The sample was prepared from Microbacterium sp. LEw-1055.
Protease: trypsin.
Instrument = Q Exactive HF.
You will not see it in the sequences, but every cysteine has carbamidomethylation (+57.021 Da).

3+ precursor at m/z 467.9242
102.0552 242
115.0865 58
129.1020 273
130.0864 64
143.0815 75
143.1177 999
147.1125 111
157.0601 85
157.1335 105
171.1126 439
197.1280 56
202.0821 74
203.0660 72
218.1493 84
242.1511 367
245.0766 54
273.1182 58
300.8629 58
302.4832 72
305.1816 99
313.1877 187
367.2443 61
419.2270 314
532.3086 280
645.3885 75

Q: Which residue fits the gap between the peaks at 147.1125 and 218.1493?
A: The gap is 71.0368, which matches alanine (A), residue mass 71.0371.

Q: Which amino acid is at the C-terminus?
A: Lysine, K.

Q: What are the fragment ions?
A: 147.1125 -> y1+, 218.1493 -> y2+, 305.1816 -> y3+, 419.2270 -> y4+, 532.3086 -> y5+, 645.3885 -> y6+, 171.1126 -> b2+, 242.1511 -> b3+, 313.1877 -> b4+, 129.1020 -> y1-H2O+, 130.0864 -> y1-NH3+, 143.1177 -> a2+, 115.0865 -> internal AA-CO, 143.0815 -> internal AA, 202.0821 -> internal NS, 203.0660 -> internal SD, 245.0766 -> internal DE, 273.1182 -> internal NSA, 102.0552 -> immonium E

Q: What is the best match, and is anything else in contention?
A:
#1 AVAAISDELLNSAK | confident

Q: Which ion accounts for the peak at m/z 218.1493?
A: m/z 218.1493 = y2+; the last 2 residues (AK), charge 1+.